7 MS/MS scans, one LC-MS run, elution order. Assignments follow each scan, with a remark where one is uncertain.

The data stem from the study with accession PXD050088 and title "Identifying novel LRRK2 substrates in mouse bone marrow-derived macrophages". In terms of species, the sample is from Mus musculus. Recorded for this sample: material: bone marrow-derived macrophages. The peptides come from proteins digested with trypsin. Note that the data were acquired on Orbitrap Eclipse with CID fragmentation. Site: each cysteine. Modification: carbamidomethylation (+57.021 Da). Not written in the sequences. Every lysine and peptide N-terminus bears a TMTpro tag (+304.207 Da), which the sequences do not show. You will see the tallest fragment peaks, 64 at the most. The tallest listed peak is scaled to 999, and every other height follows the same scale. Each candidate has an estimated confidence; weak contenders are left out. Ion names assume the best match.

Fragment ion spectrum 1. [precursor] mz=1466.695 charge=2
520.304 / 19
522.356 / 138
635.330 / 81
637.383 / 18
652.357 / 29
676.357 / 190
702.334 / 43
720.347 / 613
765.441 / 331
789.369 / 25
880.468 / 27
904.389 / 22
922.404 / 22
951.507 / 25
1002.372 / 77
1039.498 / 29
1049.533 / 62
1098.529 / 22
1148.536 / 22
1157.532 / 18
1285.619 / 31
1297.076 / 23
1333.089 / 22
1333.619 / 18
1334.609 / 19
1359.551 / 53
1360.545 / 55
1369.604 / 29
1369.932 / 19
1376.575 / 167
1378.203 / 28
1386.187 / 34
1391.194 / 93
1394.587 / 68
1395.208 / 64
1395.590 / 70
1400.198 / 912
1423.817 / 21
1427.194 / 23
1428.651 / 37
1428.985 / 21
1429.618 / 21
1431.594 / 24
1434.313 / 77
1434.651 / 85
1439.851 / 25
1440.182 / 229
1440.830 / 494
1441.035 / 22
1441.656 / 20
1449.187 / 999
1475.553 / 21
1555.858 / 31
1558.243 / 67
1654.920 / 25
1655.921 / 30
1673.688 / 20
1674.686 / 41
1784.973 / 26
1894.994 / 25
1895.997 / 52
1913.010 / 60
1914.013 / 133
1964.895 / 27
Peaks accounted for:
ion	m/z
y9	1440.830
y5	765.441
y2	522.356
y13 isotope	1914.013
y15-NH3++	1049.533
y13	1913.010
y13-NH3	1895.997
y10	1555.858
y11 isotope	1655.921
y6	880.468
y13-H2O	1894.994
y7	951.507
y11	1654.920
y3	637.383
Top hit: T[Phospho]GDCSDEEVDGKADGADAK
Assignment confidence: weak, 45%
Lower-ranked matches: TGDCS[Phospho]DEEVDGKADGADAK (weak, 45%)
Neutral mass: 2931.375 Da

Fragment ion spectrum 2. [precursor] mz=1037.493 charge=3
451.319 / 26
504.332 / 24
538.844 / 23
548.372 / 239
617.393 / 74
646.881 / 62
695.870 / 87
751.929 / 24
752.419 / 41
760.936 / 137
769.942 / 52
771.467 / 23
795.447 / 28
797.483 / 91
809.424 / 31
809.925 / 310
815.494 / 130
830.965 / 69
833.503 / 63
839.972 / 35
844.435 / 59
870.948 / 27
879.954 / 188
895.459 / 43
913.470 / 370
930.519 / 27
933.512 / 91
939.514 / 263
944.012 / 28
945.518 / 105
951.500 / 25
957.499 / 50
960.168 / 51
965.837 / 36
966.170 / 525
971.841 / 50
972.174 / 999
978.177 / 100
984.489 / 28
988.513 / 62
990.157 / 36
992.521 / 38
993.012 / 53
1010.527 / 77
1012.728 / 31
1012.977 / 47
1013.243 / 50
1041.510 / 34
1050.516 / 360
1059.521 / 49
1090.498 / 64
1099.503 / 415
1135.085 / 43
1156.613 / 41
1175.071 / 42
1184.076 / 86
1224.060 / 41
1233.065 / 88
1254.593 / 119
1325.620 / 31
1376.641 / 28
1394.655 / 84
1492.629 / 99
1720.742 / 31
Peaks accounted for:
ion	m/z
b13++	1099.503
y5	913.470
b13-H3PO4++	1050.516
b8++	809.925
y2	548.372
b10-H3PO4++	879.954
b8-H3PO4++	760.936
y5-H3PO4	815.494
y8	1254.593
y10	1492.629
b16-H3PO4++	1233.065
b6++	695.870
y10-H3PO4	1394.655
y3-H3PO4	617.393
b13-H2O++	1090.498
b6-H3PO4++	646.881
b9-H3PO4++	844.435
y5-H2O	895.459
b7++	752.419
y8-H3PO4	1156.613
y9	1325.620
y12	1720.742
y6-H3PO4	930.519
y1	451.319
b3++	504.332
b4-H3PO4++	538.844
Top hit: RKNS[Phospho]TDLDS[Phospho]APEDPTS[Phospho]PK
Assignment confidence: strong, 95%
Modifications: phosphorylation on S4, phosphorylation on S9 and phosphorylation on S16
Elemental formula: C104[13C]21H210N27[15N]6O51P3
Bond coverage: 9 of 17
Neutral mass: 3109.457 Da

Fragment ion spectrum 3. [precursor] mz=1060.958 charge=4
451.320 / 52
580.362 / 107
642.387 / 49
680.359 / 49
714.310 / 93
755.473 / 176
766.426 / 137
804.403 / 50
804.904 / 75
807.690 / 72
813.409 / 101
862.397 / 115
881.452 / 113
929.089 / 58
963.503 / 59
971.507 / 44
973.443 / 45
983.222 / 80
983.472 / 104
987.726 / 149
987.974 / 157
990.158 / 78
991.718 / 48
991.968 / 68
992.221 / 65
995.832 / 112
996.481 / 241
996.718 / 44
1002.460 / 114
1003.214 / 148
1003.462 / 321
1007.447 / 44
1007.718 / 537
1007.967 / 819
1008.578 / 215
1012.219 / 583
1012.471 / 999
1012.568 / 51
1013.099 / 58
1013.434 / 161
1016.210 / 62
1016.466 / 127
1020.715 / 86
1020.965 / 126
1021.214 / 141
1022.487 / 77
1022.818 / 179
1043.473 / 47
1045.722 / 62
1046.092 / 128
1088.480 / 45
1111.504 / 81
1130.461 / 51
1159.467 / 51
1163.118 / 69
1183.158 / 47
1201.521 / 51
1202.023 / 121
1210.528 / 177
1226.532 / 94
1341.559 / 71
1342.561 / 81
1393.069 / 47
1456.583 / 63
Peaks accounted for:
ion	m/z
y6	996.481
b7-H3PO4	1008.578
y16++	1210.528
b4	755.473
y4	766.426
y16-NH3++	1202.023
b12-H3PO4++	862.397
y12++	1002.460
y5	881.452
y2	580.362
y8	1226.532
y7	1111.504
y9 isotope	1342.561
y9	1341.559
y10	1456.583
y1	451.320
y16-H2O++	1201.521
b3	642.387
b9++	680.359
y14++	1088.480
Top hit: HVTLPSS[Phospho]PRS[Phospho]NT[Phospho]PM[Oxidation]GDKDDDDDDDADEK
Assignment confidence: moderate, 80%
Lower-ranked matches: HVTLPS[Phospho]SPRS[Phospho]NT[Phospho]PM[Oxidation]GDKDDDDDDDADEK (very weak, 15%)
Neutral mass: 4239.803 Da

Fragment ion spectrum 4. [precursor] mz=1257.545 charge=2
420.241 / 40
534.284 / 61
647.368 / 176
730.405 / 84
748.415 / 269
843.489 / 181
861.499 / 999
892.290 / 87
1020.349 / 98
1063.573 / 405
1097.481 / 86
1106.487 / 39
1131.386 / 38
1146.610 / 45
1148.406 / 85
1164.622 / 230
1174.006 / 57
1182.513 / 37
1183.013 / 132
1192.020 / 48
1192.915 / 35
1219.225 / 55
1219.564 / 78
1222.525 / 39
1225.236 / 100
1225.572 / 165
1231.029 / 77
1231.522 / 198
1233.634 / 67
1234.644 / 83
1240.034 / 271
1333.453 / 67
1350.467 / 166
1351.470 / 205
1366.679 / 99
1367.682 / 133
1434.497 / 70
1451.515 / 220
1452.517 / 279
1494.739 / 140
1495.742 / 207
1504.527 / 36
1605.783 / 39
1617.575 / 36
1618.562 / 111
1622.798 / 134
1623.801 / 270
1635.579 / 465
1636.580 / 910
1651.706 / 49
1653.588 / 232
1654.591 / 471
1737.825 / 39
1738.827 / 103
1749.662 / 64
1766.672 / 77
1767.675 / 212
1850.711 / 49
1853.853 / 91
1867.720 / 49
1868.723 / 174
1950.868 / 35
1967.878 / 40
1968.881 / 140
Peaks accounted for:
ion	m/z
b5	861.499
y15-H2O isotope	1636.580
y15-H2O	1635.579
b6	1063.573
y14 isotope	1452.517
b4	748.415
y15	1653.588
b7	1164.622
y14	1451.515
b10 isotope	1495.742
y13 isotope	1351.470
b5-H2O	843.489
b3	647.368
y13	1350.467
b10	1494.739
b11	1622.798
b9 isotope	1367.682
b9	1366.679
y10	1020.349
y9	892.290
y11	1148.406
b4-H2O	730.405
b8-H2O isotope	1234.644
y16	1766.672
y14-NH3	1434.497
b8-H2O	1233.634
b2	534.284
y17	1867.720
b7-H2O	1146.610
b1	420.241
b14	1967.878
b11-NH3	1605.783
b12	1737.825
y11-NH3	1131.386
Top hit: DNLTLW[Oxidation]TSDQQDDDGGEGNN
Assignment confidence: strong, 90%
Modifications: oxidation on W6
Elemental formula: C95[13C]7H153N27[15N]2O45
Bond coverage: 12 of 19
Neutral mass: 2513.075 Da

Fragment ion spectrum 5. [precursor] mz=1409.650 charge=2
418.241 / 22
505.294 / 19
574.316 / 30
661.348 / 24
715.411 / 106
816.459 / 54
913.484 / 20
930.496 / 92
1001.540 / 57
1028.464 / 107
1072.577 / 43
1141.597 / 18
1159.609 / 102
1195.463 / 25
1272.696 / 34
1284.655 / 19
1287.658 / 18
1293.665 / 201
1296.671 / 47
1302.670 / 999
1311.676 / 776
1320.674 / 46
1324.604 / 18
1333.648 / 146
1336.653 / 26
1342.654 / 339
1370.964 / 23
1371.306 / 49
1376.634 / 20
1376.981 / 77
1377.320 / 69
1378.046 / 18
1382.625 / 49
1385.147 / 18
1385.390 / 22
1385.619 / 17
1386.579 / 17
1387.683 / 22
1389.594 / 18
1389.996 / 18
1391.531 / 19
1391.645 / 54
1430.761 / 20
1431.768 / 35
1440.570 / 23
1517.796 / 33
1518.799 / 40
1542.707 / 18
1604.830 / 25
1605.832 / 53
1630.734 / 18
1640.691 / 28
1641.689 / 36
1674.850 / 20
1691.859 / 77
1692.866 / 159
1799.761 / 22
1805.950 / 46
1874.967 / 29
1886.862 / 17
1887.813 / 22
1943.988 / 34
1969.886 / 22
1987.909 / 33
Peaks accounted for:
ion	m/z
y18 isotope	1692.866
b7-H3PO4	1028.464
y7	715.411
y12	1159.609
y9	930.496
y18	1691.859
y10	1001.540
y8	816.459
y17 isotope	1605.832
y11	1072.577
y16 isotope	1518.799
b13-H2O isotope	1641.689
y15 isotope	1431.768
y13	1272.696
y16	1517.796
b3-H3PO4	574.316
b13-H2O	1640.691
y17	1604.830
b8-H2O	1195.463
b4-H3PO4	661.348
b11-H2O	1440.570
b16	1887.813
y4	418.241
y9-NH3	913.484
y15	1430.761
b2	505.294
y12-H2O	1141.597
Top hit: AES[Phospho]SS[Phospho]SISSSASLSAANTPTVGVSR via the M+1 peak
Assignment confidence: weak, 45%
Lower-ranked matches: AES[Phospho]SSS[Phospho]ISSSASLSAANTPTVGVSR via the M+1 peak (very weak, 25%); AESS[Phospho]S[Phospho]SISSSASLSAANTPTVGVSR via the M+1 peak (very weak, 15%); AESS[Phospho]SS[Phospho]ISSSASLSAANTPTVGVSR via the M+1 peak (very weak, 10%)
Neutral mass: 2817.285 Da (M+1 peak)

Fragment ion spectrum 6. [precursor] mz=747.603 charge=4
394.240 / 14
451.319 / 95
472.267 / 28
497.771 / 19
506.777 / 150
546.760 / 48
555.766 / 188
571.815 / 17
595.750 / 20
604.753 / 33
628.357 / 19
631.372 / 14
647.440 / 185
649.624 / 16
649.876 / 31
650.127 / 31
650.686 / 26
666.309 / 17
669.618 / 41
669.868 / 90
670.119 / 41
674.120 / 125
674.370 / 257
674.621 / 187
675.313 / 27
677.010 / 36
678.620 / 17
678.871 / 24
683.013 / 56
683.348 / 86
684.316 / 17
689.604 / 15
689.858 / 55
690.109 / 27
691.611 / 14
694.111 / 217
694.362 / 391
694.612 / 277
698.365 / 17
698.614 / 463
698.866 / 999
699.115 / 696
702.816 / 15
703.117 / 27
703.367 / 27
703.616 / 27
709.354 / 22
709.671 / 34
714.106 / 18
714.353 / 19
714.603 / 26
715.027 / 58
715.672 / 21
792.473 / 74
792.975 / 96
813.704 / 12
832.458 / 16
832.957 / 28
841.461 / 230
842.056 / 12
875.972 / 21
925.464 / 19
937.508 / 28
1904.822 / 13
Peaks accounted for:
ion	m/z
y12++	841.461
y3	647.440
y12-H3PO4++ isotope	792.975
y1	451.319
y12-H3PO4++	792.473
b8-H3PO4++	604.753
y12-NH3++	832.957
y13-H3PO4++	875.972
y8++	628.357
y7++	571.815
y12-H2O++	832.458
b10-H3PO4++	702.816
b5-H3PO4++	394.240
b4-H3PO4	631.372
Top hit: GS[Phospho]LSRS[Phospho]SS[Phospho]PVTELTARS[Phospho]PVK
Assignment confidence: very weak, 25%
Lower-ranked matches: GSLS[Phospho]RS[Phospho]SS[Phospho]PVTELTARS[Phospho]PVK (very weak, 20%); GS[Phospho]LSRSS[Phospho]S[Phospho]PVTELTARS[Phospho]PVK (very weak, 15%); GSLS[Phospho]RSS[Phospho]S[Phospho]PVTELTARS[Phospho]PVK (very weak, 15%); something else (very weak, 25%)
Neutral mass: 2986.383 Da

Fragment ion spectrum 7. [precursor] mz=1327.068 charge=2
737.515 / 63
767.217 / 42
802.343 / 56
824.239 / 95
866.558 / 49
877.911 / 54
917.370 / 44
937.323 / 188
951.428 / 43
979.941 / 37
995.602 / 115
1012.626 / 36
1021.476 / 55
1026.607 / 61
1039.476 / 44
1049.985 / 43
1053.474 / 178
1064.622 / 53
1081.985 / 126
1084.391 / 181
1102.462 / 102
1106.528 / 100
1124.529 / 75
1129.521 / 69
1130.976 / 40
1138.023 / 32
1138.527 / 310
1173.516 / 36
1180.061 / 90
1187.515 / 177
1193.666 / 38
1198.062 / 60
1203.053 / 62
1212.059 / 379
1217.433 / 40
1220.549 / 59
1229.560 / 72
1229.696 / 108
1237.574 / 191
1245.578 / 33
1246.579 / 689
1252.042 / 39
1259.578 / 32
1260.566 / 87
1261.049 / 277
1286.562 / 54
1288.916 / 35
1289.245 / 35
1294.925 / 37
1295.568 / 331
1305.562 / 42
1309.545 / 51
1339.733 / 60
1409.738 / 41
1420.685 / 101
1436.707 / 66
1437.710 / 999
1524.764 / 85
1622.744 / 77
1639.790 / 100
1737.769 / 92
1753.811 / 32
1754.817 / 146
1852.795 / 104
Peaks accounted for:
ion	m/z
b3	995.602
b6	1420.685
b1	737.515
b4-H3PO4	1064.622
b2	866.558
b7-H3PO4	1409.738
b5-H3PO4	1193.666
Top hit: KEES[Phospho]EESEDDMGFGLFD via the M+1 peak
Assignment confidence: moderate, 80%
Lower-ranked matches: something else (very weak, 20%)
Neutral mass: 2652.121 Da (M+1 peak)